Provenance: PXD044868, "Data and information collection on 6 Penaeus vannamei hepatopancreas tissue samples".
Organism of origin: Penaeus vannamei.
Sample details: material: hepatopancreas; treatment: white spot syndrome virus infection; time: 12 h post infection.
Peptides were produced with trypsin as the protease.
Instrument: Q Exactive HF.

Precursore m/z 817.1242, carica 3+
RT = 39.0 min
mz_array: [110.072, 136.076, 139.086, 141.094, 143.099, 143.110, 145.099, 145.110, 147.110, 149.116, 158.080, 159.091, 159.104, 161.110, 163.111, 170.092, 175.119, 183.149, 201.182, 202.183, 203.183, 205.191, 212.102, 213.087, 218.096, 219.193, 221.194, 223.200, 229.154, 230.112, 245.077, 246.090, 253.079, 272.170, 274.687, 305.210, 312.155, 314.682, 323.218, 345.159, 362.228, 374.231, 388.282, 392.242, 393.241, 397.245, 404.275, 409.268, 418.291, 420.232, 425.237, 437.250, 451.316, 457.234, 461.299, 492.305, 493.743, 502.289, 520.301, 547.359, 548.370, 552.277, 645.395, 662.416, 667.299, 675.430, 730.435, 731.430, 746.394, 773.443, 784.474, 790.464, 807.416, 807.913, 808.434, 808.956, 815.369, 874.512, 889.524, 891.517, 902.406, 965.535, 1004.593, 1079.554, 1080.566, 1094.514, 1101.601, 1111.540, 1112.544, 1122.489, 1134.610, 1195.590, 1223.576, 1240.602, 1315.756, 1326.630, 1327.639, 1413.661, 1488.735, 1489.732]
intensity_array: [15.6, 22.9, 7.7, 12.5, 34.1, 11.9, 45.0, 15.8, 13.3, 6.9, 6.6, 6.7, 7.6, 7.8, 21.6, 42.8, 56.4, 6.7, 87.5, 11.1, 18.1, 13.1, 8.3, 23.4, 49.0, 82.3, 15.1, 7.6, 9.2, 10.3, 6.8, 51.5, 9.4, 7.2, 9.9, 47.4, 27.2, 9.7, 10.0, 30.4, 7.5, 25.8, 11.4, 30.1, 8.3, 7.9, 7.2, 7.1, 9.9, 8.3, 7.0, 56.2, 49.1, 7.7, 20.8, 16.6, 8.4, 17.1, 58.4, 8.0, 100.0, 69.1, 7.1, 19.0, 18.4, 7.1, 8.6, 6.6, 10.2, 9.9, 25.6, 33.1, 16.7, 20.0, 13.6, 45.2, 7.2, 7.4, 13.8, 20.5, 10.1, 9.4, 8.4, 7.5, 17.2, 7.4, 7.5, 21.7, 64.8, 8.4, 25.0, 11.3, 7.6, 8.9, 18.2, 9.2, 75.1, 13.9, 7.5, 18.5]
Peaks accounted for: 218.10: a2, 246.09: b2, 274.69: y2++, 305.21: tag ion, 312.16: int(PDV), 345.16: b3, 425.24: int(PDVI), 437.25: y5-H2O++, 451.32: y1, 548.37: y2, 645.40: y3-NH3, 662.42: y3, 675.43: int(ELK(+304.21)), 773.44: y4-NH3, 790.46: y4, 891.52: y5, 1004.59: y6, 1134.61: b7, 1315.76: y9
Likeliest peptide: NMVDELK(+304.21)PDVITQNPK(+304.21)
Estimated confidence: 99%
Other possibilities: n/a
Chemical formula: C93[13C]14H181N27[15N]2O33S; Matched intensity: 28%; Residues the ladder does not order: N1-M2, D4-K7, P8-V10